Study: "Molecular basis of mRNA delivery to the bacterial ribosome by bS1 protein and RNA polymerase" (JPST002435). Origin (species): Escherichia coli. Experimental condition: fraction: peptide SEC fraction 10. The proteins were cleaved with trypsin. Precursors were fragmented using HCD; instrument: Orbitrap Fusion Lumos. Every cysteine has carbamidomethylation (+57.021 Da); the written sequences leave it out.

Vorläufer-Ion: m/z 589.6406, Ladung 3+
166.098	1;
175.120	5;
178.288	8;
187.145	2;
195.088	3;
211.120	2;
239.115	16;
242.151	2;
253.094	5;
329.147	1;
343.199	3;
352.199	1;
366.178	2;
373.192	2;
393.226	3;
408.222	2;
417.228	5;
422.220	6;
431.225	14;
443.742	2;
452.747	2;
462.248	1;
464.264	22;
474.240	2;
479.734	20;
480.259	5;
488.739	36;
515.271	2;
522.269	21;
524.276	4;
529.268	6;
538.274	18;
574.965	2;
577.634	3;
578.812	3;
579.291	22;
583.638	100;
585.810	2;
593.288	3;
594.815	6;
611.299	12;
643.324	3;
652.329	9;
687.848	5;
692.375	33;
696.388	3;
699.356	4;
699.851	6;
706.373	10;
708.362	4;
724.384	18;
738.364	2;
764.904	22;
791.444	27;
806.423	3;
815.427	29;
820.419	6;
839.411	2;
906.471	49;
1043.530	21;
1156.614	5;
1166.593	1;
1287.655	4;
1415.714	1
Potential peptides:
  HTIQMLHDVLDAFAR [almost certain, 99%]
Modified residues: none; Chemical formula: C78H123N23O22S; Calculated monoisotopic mass: 1765.8934 Da; Precursor mass error: +3.7 ppm; Bond coverage: 13 of 14; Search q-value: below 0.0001; From protein: Phosphate-specific transport system accessory protein PhoU (phoU, P0A9K7); Location: 134-148; Observed mass: 1765.900 Da; Residues the ladder does not order: F13-A14
Fragment matches: 175.120: y1 | 393.226: y3 | 464.264: y4 | 579.291: y5 | 692.375: y6 | 791.444: y7 | 906.471: y8 | 1043.530: y9 | 522.269: y9++ | 1156.614: y10 | 578.812: y10++ | 1287.655: y11 | 1415.714: y12 | 708.362: y12++ | 764.904: y13++ | 815.427: y14++ | 239.115: b2 | 352.199: b3 | 480.259: b4 | 611.299: b5 | 724.384: b6 | 431.225: b7++ | 488.739: b8++ | 538.274: b9++ | 594.815: b10++ | 652.329: b11++ | 687.848: b12++ | 699.356: y12-H2O++ | 699.851: y12-NH3++ | 806.423: y14-H2O++ | 462.248: b4-H2O | 593.288: b5-H2O | 706.373: b6-H2O | 422.220: b7-H2O++ | 479.734: b8-H2O++ | 529.268: b9-H2O++ | 585.810: b10-H2O++ | 643.324: b11-H2O++ | 211.120: a2 | 696.388: a6 | 583.638: parent-H2O+++ | 242.151: IQ internal | 253.094: HD internal | 343.199: TIQ internal | 366.178: LHD internal | 373.192: IQM internal | 474.240: TIQM internal